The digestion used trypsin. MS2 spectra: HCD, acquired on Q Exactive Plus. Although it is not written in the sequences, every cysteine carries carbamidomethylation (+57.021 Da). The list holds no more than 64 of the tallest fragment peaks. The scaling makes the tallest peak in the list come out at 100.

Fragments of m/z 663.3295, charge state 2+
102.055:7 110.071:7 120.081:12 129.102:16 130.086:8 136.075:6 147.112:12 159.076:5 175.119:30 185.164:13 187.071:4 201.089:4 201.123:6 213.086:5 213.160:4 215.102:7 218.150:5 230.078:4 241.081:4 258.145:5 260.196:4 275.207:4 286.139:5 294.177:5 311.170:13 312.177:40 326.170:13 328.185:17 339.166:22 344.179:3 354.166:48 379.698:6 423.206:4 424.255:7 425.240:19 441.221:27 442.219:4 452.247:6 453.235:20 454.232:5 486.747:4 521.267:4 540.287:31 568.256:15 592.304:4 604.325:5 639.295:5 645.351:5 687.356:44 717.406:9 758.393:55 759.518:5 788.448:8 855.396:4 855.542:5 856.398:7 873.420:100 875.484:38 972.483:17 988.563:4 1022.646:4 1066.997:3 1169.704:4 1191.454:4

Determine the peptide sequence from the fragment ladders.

Neutral mass 1324.644 Da (precursor m/z 663.3295, 2+).

Reading the y ions from the C-terminus, with water plus a proton (19.018) as the start:
y1 175.119: +156.101 = R
y2 312.177: +137.058 = H
y3 441.221: +129.044 = E
y4 540.287: +99.066 = V
y5 687.356: +147.069 = F
y6 758.393: +71.037 = A
y7 873.420: +115.027 = D
y8 972.483: +99.063 = V
End of the y ladder to MH+: 353.17 = a gap, left open

The b-ion series, read from the N-terminus, with a start of 1.007 (one proton):
b(n) 241.081: +240.074 = a gap, left open
b(n) 354.166: +113.085 = L/I
b(n) 453.235: +99.069 = V
b(n) 568.256: +115.021 = D
b(n) 639.295: +71.039 = A

From these steps alone: {240.074}LVDAFVEHR. L stands for leucine or isoleucine, which have the same mass.

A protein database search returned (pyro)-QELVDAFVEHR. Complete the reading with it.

The gap of 240.074 is (pyro)-QE, calculated 240.075.
Peptide mass: 1324.641 Da (calculated).

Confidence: 99%
Ions assigned: y1 (175.119); y2 (312.177); y3 (441.221); y4 (540.287); y5 (687.356); y5 2+ (344.179); y6 (758.393); y6 2+ (379.698); y7 (873.420); y8 (972.483); y8 2+ (486.747); b2 (241.081); b3 (354.166); b4 (453.235); b5 (568.256); b6 (639.295); y3-H2O (423.206); y7-NH3 (856.398); a2 (213.086); a3 (326.170); a4 (425.240); internal DA-CO (159.076); internal LV-CO (185.164); internal DA (187.071); internal LV (213.160); internal VD (215.102); internal VDA (286.139); internal LVD (328.185); immonium E (102.055); immonium H (110.071); immonium F (120.081)